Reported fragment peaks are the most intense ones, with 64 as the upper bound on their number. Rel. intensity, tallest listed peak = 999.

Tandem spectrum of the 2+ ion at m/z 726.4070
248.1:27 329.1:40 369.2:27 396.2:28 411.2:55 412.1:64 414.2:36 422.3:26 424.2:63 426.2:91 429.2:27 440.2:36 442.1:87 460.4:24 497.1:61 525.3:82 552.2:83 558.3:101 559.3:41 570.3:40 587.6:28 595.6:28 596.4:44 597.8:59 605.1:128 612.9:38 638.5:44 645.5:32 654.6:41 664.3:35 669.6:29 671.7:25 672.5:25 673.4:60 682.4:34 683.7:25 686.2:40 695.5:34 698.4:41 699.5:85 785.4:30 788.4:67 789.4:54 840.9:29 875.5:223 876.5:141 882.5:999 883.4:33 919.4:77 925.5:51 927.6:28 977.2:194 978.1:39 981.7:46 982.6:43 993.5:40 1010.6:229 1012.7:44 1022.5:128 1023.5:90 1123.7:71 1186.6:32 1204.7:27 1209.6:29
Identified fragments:
ion	m/z
y_3	369.2
y_4	426.2
y_5	525.3
y_6	638.5
y_7	785.4
y_8	882.5
y_9	1010.6
y_11++	597.8
b_4	329.1
b_6	570.3
b_9	927.6
y_9-NH3	993.5
b_5-H2O	424.2
b_6-H2O	552.2
y_8++ or b_5	442.1
y_8 M+1	883.4
Possible identities: {"GSLALQPFLVGGHR": "near certain, 99%"}
Mods: none
Theoretical neutral mass: 1450.8045 Da
Precursor error: -3.5 ppm
Intensity explained: 42%
Backbone bonds with an ion: 9 of 13
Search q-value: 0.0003
Observed mass: 1450.799 Da

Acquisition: Organisms in this study: Mus musculus and Rattus norvegicus. Brain or neuron membrane fractions solubilized in CL-91, affinity-purified, run briefly on SDS-PAGE, lanes cut in two sections, in-gel trypsin digest; nanoLC C18, acetic acid/acetonitrile gradient, Orbitrap Elite (CID top10) or Q Exactive HF-X (HCD top25), positive mode. Recorded for this sample: material: brain membrane fraction; treatment: affinity purification with anti-CAC1A; method: Orbitrap Elite, CID top10. The proteins underwent trypsin digestion. Spectra were acquired by CID fragmentation. Fragment tolerance: 0.5 m/z.